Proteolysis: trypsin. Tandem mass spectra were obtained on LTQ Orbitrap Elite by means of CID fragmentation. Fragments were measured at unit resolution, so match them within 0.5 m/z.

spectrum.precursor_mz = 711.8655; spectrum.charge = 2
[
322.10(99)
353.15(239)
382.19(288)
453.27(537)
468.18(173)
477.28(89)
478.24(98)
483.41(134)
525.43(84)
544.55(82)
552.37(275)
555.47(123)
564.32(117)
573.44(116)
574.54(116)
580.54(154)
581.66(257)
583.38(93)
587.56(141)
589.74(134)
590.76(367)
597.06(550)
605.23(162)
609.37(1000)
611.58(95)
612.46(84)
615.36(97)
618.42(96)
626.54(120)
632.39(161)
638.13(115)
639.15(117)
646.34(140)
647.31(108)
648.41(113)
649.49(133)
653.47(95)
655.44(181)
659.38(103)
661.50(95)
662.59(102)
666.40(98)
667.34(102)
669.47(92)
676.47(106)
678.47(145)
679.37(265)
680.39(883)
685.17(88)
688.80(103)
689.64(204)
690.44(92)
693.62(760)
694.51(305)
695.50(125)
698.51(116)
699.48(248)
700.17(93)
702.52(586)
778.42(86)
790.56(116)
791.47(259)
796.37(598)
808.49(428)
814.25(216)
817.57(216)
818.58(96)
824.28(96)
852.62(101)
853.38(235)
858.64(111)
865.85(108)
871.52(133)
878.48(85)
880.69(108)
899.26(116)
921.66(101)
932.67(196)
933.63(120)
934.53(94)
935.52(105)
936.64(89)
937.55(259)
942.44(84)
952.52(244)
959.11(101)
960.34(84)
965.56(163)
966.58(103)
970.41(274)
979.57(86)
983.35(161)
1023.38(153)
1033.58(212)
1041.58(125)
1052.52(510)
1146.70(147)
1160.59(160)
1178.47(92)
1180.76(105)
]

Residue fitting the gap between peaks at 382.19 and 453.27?
A residue mass of 71.04, that of alanine (A), matches the observed gap of 71.08.

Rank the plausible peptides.
* ELQDEQAGVAHLL [confident]

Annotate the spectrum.
  353.15 b3-H2O
  382.19 y3
  453.27 y4
  468.18 b4-H2O
  552.37 y5
  590.76 y11++
  609.37 y6
  615.36 b5
  680.39 y7
  702.52 precursor-H2O++
  791.47 y8-NH3
  796.37 b7-H2O
  808.49 y8
  814.25 b7
  853.38 b8-H2O
  937.55 y9
  970.41 b9
  1052.52 y10
  1178.47 b11

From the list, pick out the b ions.
b5, b7, b9 and b11.

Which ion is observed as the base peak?
The peak at m/z 609.37 belongs to y6, i.e. the last 6 residues (GVAHLL), charge 1+.